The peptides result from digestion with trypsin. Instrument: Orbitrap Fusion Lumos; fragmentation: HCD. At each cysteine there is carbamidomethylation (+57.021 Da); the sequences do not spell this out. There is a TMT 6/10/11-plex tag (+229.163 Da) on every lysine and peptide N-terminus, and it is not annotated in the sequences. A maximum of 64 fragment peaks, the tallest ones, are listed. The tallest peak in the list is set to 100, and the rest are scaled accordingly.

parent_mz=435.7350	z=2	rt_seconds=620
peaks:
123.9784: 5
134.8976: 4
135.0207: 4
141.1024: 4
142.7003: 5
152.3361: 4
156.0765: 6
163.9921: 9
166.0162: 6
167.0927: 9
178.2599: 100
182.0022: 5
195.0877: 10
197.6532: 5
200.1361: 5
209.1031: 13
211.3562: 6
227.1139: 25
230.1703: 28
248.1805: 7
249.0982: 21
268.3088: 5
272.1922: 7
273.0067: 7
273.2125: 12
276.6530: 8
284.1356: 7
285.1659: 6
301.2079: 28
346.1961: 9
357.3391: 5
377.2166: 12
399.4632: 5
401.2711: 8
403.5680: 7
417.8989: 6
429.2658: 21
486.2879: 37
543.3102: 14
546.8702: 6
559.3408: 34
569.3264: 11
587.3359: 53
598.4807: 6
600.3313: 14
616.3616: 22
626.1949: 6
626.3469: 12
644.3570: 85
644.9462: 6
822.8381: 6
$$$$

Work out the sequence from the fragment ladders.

Precursor m/z 435.7350, charge 2+, neutral mass 869.455 Da.

b series (read from the N-terminus; start 1.007, a proton):
b1 301.2079: +300.2006 = A with the terminal +229.16
b2 429.2658: +128.0579 = Q
b3 486.2879: +57.0221 = G
b4 587.3359: +101.0480 = T
b5 644.3570: +57.0211 = G
From: last b ion; to: whole peptide (MH+ - H2O); difference: 208.10 = perhaps A + H (order unknown)

Result: AQGTG[gap 208.10], incomplete where a mass is shown.

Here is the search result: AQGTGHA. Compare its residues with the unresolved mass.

208.10: HA, 208.096 by calculation
Calculated mass 869.456 Da; observed 869.455 Da.

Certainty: confident
Labelled peaks:
167.0927 internal-GH-CO
195.0877 internal-GH
209.1031 y2-H2O
227.1139 y2
230.1703 tag ion
273.2125 a1
284.1356 y3
301.2079 b1
401.2711 a2
429.2658 b2
486.2879 b3
559.3408 a4
569.3264 b4-H2O
587.3359 b4
616.3616 a5
626.3469 b5-H2O
644.3570 b5